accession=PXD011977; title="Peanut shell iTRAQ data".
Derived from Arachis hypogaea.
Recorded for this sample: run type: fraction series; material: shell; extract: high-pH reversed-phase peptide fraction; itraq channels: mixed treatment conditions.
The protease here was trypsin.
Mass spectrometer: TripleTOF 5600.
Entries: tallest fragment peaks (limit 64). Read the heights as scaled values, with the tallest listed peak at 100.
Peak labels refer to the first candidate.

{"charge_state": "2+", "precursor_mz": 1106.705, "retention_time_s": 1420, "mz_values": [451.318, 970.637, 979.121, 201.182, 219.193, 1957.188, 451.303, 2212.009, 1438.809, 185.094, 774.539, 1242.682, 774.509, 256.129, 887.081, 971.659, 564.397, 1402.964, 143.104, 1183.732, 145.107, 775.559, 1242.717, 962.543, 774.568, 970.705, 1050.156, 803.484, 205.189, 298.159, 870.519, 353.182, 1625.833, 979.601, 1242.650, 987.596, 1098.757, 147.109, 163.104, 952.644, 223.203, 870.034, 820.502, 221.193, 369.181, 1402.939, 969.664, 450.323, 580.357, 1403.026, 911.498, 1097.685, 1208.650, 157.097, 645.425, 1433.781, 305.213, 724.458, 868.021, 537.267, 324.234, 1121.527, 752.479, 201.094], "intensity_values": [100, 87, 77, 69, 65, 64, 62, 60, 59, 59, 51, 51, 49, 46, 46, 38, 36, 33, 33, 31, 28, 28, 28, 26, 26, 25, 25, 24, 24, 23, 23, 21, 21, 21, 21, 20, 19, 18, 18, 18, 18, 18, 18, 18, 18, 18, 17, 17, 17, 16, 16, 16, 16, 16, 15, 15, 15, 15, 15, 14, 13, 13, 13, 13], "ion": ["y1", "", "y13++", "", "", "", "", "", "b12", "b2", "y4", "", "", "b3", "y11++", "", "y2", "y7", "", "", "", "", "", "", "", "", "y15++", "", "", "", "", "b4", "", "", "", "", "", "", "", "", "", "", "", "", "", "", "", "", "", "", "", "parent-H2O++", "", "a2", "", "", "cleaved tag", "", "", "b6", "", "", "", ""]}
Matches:
* [Acetyl]-AAAPSPSSVK[iTRAQ8plex]PVPLLK[iTRAQ8plex] 99%
PTMs: acetylation on the N-terminus, an iTRAQ 8-plex tag on K10 and an iTRAQ 8-plex tag on K16
Formula: C88[13C]14H174N24[15N]2O27
Explained intensity: 31%
Bonds covered: 10 of 15
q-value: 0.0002
Taxon: Arachis hypogaea
Order not fixed by the main ion series: S7-V9, K10-V12, P13-L14